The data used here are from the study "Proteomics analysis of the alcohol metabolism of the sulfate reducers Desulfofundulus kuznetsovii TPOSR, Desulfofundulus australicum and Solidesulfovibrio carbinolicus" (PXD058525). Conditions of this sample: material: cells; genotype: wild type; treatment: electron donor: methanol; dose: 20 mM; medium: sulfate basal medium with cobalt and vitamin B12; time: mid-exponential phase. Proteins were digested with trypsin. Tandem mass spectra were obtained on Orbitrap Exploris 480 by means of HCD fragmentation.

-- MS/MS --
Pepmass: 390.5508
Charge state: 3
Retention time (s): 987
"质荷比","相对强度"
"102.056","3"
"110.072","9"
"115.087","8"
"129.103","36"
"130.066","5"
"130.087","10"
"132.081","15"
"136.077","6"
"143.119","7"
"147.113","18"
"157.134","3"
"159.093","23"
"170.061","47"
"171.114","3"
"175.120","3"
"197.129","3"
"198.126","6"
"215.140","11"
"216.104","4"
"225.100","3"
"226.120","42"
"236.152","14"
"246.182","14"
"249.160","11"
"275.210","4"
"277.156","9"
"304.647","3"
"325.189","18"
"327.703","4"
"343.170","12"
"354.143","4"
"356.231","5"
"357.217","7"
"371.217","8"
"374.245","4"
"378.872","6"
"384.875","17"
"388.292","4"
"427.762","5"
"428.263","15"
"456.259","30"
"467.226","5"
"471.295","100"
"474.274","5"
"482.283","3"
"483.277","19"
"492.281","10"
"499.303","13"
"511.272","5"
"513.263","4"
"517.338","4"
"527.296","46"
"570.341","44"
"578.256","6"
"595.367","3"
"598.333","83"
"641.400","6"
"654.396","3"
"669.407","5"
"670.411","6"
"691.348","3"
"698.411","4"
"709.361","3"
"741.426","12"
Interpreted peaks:
y1 147.113
y2 275.210
y3 388.292
y4 517.338
y5 654.396
y5 2+ 327.703
y6 741.426
y6 2+ 371.217
y7 2+ 427.762
y8 2+ 492.281
y1-H2O 129.103
y1-NH3 130.087
y8-H2O 2+ 483.277
precursor-NH3 3+ 384.875
E immonium 102.056
H immonium 110.072
W immonium 159.093
Shortlist: {"WEISHELKK": "99%"}
Chemical formula: C54H84N14O15
Precursor mass error: +5.6 ppm
Matched intensity: 22%
Cleavages seen: 8 of 8
Neutral mass: 1168.631 Da
Order taken from the database: none